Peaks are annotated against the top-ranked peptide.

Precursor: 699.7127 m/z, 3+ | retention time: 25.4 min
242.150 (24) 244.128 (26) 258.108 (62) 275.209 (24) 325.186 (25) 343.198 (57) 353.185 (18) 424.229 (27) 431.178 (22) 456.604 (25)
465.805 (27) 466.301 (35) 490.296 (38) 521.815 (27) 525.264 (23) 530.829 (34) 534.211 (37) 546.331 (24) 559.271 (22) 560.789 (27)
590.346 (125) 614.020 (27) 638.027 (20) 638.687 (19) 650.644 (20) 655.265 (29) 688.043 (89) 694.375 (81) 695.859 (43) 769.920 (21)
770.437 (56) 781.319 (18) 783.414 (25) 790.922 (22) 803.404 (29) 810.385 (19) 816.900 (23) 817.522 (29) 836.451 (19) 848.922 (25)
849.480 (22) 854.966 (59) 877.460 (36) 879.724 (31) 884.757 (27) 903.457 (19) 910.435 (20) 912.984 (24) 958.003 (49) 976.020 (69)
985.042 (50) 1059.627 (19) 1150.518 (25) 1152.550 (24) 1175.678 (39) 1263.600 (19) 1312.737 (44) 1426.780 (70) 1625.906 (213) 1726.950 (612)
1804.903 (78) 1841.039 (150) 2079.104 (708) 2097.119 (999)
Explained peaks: 275.21 (y2), 590.35 (y5), 817.52 (y7), 465.81 (y8 2+), 1059.63 (y9), 769.92 (y13 2+), 1625.91 (y14), 1726.95 (y15), 258.11 (b3), 559.27 (b6), 976.02 (b18 2+), 521.82 (y9-NH3 2+), 854.97 (y15-H2O 2+), 353.19 (b4-H2O), 1150.52 (b11-NH3), 1263.60 (b12-NH3), 695.86 (b13-H2O 2+), 1804.90 (b17-H2O), 903.46 (b17-NH3 2+), 2097.12 (precursor), 242.15 (GAI internal), 343.20 (VDK internal)
Best hit: EGAITSLNHDEIKVTVDKK
Estimated probability: 0.99
Molecular formula: C90H153N25O32
Error: +2.3 ppm
Neutral mass: 2096.116 Da
Order taken from the database: E1-A3, L7-D10, K13-V14, T15-D17

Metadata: Sample origin: Flavobacterium johnsoniae. The protease used was trypsin. Spectra from timsTOF Pro.